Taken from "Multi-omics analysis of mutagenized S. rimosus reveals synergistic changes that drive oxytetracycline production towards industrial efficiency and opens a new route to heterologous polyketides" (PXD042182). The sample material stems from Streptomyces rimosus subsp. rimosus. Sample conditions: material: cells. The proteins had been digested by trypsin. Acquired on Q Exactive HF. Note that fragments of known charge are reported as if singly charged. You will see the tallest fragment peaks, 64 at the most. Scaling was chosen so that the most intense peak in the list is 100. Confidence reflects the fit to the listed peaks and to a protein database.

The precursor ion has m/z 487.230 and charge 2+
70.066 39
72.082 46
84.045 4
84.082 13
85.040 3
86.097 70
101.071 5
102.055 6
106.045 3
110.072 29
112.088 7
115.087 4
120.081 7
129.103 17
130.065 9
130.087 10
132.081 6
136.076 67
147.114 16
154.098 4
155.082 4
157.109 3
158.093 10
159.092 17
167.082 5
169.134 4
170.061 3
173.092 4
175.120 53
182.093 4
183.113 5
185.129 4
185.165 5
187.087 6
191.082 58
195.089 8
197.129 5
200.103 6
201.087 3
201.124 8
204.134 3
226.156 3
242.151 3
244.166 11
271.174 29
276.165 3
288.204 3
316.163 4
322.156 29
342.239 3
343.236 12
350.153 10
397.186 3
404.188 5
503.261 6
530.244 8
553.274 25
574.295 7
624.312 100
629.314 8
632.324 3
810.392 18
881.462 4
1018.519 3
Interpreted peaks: y1 = 175.120, y2 = 276.165, y5 = 553.274, y6 = 624.312, y7 = 810.392, b2 = 350.153, y1-H2O = 157.109, y1-NH3 = 158.093, y3-NH3 = 316.163, y7-NH3 2+ = 397.186, a2 = 322.156, immonium R-NH3 = 112.088, immonium Y = 136.076, immonium W = 159.092
Interpretation: YWAGYGTR, 0.99
Modifications: none
Molecular formula: C46H60N12O12
Monoisotopic mass: 972.4454 Da
Intensity explained: 39%
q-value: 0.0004
Organism: Streptomyces rimosus